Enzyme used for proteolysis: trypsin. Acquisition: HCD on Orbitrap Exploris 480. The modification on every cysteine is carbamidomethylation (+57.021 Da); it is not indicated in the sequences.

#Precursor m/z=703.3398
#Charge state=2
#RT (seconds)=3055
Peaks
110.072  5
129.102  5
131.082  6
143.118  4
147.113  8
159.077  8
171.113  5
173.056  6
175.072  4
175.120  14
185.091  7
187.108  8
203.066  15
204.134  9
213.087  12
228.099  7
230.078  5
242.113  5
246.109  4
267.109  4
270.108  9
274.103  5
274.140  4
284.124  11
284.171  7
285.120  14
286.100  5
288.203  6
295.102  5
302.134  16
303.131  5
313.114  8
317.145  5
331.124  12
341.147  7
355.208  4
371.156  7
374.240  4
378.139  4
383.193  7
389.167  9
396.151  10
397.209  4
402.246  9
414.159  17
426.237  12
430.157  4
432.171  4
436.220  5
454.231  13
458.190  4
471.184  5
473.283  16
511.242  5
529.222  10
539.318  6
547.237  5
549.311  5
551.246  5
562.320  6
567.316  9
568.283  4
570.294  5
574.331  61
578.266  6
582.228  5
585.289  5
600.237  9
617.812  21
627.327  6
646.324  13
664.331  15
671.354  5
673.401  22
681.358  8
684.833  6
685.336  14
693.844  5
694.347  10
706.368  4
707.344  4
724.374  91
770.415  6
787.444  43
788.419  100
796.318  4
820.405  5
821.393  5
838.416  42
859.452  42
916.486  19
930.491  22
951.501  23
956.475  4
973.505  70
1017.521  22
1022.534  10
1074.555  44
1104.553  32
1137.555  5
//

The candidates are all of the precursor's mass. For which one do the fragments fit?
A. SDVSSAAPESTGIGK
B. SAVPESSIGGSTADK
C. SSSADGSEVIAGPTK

A, peptide SDVSSAAPESTGIGK.

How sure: very strong, 99%
Peak identities: 147.113 -> y1, 204.134 -> y2, 374.240 -> y4, 562.320 -> y6, 788.419 -> y8, 859.452 -> y9, 930.491 -> y10, 1017.521 -> y11, 1104.553 -> y12, 203.066 -> b2, 302.134 -> b3, 389.167 -> b4, 547.237 -> b6, 129.102 -> y1-H2O, 187.108 -> y2-NH3, 284.124 -> b3-H2O, 371.156 -> b4-H2O, 458.190 -> b5-H2O, 529.222 -> b6-H2O, 175.072 -> a2, 274.140 -> a3, 228.099 -> SSA-H2O internal, 246.109 -> SSA internal, 317.145 -> SSAA internal, 585.289 -> PESTGI internal
Likely also present: GDGTTGENVTANIR/2 at m/z 702.84, with 173.056 -> b2, 175.120 -> y1, 230.078 -> b3, 288.203 -> y2, 331.124 -> b4, 402.246 -> y3, 432.171 -> b5, 473.283 -> y4, 574.331 -> y5, 673.401 -> y6, 787.444 -> y7, 916.486 -> y8, 973.505 -> y9, 1074.555 -> y10